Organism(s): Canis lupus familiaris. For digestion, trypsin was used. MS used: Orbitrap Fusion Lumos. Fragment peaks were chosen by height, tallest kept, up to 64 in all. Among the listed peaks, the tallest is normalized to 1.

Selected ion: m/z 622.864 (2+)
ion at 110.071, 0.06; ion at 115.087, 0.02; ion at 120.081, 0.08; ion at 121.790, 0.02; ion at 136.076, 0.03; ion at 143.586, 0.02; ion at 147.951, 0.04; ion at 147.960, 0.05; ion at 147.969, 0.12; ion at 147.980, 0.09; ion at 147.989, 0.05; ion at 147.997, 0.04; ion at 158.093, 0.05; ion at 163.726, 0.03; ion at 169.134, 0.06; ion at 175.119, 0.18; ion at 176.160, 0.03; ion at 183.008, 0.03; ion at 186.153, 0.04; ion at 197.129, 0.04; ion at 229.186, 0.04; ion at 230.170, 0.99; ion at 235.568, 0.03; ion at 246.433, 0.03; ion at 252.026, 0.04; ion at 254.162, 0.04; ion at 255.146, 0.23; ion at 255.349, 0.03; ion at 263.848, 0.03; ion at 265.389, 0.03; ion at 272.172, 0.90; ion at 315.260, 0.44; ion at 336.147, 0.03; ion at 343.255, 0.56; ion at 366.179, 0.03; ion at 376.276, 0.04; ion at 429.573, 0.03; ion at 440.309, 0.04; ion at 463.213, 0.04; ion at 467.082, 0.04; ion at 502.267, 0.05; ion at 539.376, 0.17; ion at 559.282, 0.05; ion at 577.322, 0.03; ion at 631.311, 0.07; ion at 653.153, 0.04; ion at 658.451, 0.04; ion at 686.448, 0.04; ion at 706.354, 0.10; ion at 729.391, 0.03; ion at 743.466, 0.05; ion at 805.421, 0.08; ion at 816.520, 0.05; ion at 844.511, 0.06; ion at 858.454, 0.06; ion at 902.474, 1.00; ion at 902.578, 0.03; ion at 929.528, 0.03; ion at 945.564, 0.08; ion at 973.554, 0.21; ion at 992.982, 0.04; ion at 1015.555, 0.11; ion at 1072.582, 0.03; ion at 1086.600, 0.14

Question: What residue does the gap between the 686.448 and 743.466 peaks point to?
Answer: Between the peaks lies a gap of 57.018, matching glycine (G), for which the residue mass is 57.021.

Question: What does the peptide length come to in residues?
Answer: 9 residues long.

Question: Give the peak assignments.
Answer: y8 (902.474), tag ion (230.170), y2 (272.172), b1 (343.255), a1 (315.260), y2-NH3 (255.146), b7 (973.554), y1 (175.119), b3 (539.376), y6 (706.354), a7 (945.564), immonium F (120.081), y7 (805.421), internal-PVFGTE (631.311), b6 (844.511), internal-PV-CO (169.134), a6 (816.520), b5 (743.466), y1-NH3 (158.093), y4 (502.267), y5 (559.282), b4 (686.448), b2 (440.309), internal-PV (197.129), y2-H2O (254.162), a4 (658.451)

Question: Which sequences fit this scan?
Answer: (tmt)-LPVFGTEPR (prob. 99%)

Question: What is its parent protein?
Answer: CCN family member 1 (CCN1, A0A8C0NHR9), residues 210 to 218.

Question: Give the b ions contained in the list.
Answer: b1, b2, b3, b4, b5, b6 and b7.

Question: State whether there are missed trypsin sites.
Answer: None.

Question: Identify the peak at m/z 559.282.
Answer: The peak at m/z 559.282 belongs to y5, i.e. the last 5 residues (GTEPR), charge 1+.